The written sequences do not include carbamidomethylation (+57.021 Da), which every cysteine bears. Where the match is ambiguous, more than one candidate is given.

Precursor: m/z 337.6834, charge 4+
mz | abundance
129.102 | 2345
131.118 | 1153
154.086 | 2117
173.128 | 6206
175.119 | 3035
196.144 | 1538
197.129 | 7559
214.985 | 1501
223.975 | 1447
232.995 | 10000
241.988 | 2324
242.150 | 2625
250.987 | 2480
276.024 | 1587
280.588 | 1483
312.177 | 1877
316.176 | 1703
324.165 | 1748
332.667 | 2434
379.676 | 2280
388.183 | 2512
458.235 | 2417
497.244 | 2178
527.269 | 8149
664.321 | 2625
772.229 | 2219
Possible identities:
1. LQLTVEHTNHR | 0.99
Modifications: none | Share of listed intensity explained: 33% | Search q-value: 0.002 | Neutral mass: 1346.704 Da | Residues whose order the peaks leave open: L1-Q2, T4-E6, T8-N9
Annotation: y1 = 175.12 | y2 = 312.18 | y4 = 527.27 | y5 = 664.32 | y5(2+) = 332.67 | y8(2+) = 497.24 | b2 = 242.15 | y6-H2O(2+) = 388.18

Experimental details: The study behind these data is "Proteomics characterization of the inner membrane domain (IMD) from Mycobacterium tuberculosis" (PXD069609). In terms of species, the sample is from Mycobacterium tuberculosis TBR27. Membrane fractions pelleted, SDS-PAGE short run, in-gel trypsin digestion; nanoLC on C18 column, 150 min gradient, Q Exactive DDA, HCD. The sample: material: inner membrane domain fraction; medium: Middlebrook 7H9 with OADC. The proteins underwent trypsin digestion. Recorded on Q Exactive.